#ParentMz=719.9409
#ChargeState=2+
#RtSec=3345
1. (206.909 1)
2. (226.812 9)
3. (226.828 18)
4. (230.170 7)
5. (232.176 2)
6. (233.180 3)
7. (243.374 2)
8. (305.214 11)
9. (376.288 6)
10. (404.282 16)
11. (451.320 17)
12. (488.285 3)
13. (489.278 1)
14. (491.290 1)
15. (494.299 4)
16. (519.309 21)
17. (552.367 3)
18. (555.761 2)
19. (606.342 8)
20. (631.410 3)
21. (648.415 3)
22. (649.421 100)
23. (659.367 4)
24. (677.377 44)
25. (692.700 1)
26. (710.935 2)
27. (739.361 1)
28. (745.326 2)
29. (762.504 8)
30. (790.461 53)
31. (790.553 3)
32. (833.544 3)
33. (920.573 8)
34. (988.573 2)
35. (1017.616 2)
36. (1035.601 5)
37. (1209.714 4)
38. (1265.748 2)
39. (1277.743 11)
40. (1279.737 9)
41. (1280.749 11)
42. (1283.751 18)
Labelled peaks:
y3+: 649.421
b5+: 790.461
b4+: 677.377
b2+: 519.309
y1+: 451.320
b1+: 404.282
cleaved tag: 305.214
y4+: 762.504
b3+: 606.342
y6+: 920.573
a1+: 376.288
y7+: 1035.601
b4-H2O+: 659.367
y3-H2O+: 631.410
y2+: 552.367
y5+: 833.544
prec-H2O++: 710.935
Potential peptides: {"[TMTpro]-VDSAIPTK[TMTpro]": "99%"}
Formula: C52[13C]14H113N11[15N]4O19
Calculated mass: 1437.8688 Da
Share of listed intensity explained: 72%
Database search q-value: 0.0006
Measured neutral mass: 1437.867 Da
Order not shown by the fragments: none

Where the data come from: The proteins had been digested by trypsin. Mass spectrometer used: Orbitrap Fusion Lumos.